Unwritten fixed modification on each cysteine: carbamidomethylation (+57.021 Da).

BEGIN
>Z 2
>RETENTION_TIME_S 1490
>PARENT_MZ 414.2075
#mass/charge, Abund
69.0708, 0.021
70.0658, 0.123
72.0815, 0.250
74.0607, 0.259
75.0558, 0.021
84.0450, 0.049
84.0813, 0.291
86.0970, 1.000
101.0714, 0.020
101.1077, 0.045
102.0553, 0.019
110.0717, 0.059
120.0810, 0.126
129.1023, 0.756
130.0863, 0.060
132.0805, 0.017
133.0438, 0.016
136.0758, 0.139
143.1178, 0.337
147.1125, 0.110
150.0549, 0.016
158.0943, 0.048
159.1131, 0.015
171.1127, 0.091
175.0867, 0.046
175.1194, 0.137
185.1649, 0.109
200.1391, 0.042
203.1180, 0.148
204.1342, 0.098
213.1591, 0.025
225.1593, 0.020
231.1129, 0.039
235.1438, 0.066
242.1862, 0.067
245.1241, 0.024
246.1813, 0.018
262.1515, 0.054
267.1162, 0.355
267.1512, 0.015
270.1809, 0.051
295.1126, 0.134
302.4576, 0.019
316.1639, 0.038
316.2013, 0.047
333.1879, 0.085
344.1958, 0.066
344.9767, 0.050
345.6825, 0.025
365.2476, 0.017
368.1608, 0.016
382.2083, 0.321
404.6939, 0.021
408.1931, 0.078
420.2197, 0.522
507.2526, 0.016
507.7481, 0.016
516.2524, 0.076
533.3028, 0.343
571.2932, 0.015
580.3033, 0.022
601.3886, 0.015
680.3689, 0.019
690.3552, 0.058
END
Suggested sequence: M[Oxidation]FISASR 0.99
Modified residues: oxidation on M1; Elemental formula: C35H58N10O11S; Mass error: -0.3 ppm; Intensity explained: 47%; Bonds covered: 6 of 6; Protein: Uncharacterized protein (A0A7M7TCT7); Location: 733-739; Species: Nasonia vitripennis; Residues the ladder does not order: none
Ion assignments:
- 175.1194: y1
- 262.1515: y2
- 333.1879: y3
- 420.2197: y4
- 533.3028: y5
- 267.1512: y5++
- 680.3689: y6
- 295.1126: b2
- 408.1931: b3
- 158.0943: y1-NH3
- 245.1241: y2-NH3
- 316.1639: y3-NH3
- 231.1129: b2-CH4SO
- 344.1958: b3-CH4SO
- 267.1162: a2
- 382.2083: prec-CH4SO++
- 86.0970: Imm-L/I
- 120.0810: Imm-F

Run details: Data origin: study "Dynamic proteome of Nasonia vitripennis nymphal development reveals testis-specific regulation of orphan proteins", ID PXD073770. This sample is of Nasonia vitripennis origin. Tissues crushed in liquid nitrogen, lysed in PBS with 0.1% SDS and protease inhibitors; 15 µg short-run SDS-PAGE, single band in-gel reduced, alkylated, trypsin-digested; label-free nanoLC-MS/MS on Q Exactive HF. Protein cleavage by trypsin. The measurements were made on Q Exactive HF.